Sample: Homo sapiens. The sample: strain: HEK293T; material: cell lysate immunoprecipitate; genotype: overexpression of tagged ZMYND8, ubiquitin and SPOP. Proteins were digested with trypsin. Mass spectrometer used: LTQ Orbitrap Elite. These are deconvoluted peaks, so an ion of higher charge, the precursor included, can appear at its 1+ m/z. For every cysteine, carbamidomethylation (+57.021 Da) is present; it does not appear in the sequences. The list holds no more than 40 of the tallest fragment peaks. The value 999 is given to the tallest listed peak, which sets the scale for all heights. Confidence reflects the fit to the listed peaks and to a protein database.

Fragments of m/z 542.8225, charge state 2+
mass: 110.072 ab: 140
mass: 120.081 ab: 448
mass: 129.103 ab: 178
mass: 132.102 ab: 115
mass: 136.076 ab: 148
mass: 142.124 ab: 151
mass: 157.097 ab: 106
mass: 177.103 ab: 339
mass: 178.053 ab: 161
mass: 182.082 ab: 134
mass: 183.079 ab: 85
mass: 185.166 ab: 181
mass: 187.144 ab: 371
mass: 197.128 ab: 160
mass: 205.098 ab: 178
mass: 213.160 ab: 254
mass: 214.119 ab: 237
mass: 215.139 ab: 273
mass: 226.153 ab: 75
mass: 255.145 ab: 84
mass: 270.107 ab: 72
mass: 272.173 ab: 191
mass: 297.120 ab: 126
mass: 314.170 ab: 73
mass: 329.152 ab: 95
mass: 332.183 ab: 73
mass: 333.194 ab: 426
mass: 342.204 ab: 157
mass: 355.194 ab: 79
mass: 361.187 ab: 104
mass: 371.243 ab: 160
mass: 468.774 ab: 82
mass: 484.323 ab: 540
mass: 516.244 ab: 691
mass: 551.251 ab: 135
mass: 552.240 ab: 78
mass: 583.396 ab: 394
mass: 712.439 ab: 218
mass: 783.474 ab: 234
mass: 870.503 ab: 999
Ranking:
#1 LTSAEVIVPR (firm)
Chemical formula: C48H85N13O15
Intensity explained: 49%
Protein's organism: Homo sapiens
Observed mass: 1083.630 Da
Residues the ladder does not order: L1-T2, P9-R10
Annotation: 185.166 [int VI-CO], 187.144 [a2], 197.128 [b2-H2O], 213.160 [int VI], 215.139 [b2], 255.145 [y2-NH3], 272.173 [y2], 342.204 [int EVI], 355.194 [b4-H2O], 371.243 [y3], 484.323 [y4], 583.396 [y5], 712.439 [y6], 783.474 [y7], 870.503 [y8]